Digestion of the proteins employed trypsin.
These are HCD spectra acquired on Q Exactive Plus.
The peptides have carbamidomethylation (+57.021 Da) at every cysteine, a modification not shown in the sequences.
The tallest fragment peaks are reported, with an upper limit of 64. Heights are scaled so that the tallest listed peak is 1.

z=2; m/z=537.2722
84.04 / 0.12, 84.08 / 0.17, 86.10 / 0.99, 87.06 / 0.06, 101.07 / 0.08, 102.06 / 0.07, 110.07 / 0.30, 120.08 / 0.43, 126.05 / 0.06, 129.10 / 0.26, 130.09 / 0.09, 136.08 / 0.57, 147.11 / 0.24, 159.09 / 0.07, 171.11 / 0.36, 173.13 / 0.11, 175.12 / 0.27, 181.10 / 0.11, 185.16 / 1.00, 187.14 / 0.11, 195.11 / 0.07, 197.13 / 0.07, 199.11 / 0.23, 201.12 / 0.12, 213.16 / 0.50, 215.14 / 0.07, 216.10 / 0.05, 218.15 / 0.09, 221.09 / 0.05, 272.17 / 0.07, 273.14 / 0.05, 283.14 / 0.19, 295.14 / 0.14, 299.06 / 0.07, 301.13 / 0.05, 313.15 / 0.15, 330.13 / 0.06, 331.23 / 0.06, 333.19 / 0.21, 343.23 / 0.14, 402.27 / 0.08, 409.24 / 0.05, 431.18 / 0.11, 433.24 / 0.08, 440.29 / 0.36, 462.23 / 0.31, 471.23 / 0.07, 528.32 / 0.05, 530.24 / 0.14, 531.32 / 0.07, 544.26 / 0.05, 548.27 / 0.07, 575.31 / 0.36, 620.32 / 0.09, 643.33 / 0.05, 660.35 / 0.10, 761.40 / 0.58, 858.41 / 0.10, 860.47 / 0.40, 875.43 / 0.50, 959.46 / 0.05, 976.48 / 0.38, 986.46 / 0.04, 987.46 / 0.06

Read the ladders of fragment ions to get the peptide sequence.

At charge 2+, a precursor m/z of 537.2722 gives a neutral mass of 1072.530 Da.

The y series is read from the C-terminus and starts from water plus a proton (19.018):
y1 175.12: +156.10 = R
y3 333.19: +158.07 = maybe A + S, or G + T; order not shown
y4 462.23: +129.04 = E
y5 575.31: +113.08 = L/I
y6 761.40: +186.09 = W
y7 875.43: +114.03 = N
y8 976.48: +101.05 = T
Beyond the last y ion, up to the whole peptide (MH+): 97.06 = P

Series: b; read from: N-terminus; start: a proton (1.007):
b2 199.11: +198.10 = maybe P + T; order not shown
b3 313.15: +114.04 = N

Combined: PTNWLE[gap 158.07]R. These steps give only the mass of each gap. L = Leu or Ile.

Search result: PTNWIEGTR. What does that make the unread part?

GT weighs 158.069, for the gap of 158.07.
Calculated mass 1072.530 Da; observed 1072.530 Da.

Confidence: high, 99%
Interpreted peaks:
| m/z | ion |
|---|---|
| 84.04 | Imm-E-H2O |
| 86.10 | Imm-L/I |
| 87.06 | Imm-N |
| 102.06 | Imm-E |
| 159.09 | Imm-W |
| 171.11 | a2+ |
| 175.12 | y1+ |
| 181.10 | b2-H2O+ |
| 199.11 | b2+ |
| 295.14 | b3-H2O+ |
| 313.15 | b3+ |
| 333.19 | y3+ |
| 462.23 | y4+ |
| 575.31 | y5+ |
| 761.40 | y6+ |
| 858.41 | y7-NH3+ |
| 875.43 | y7+ |
| 959.46 | y8-NH3+ |
| 976.48 | y8+ |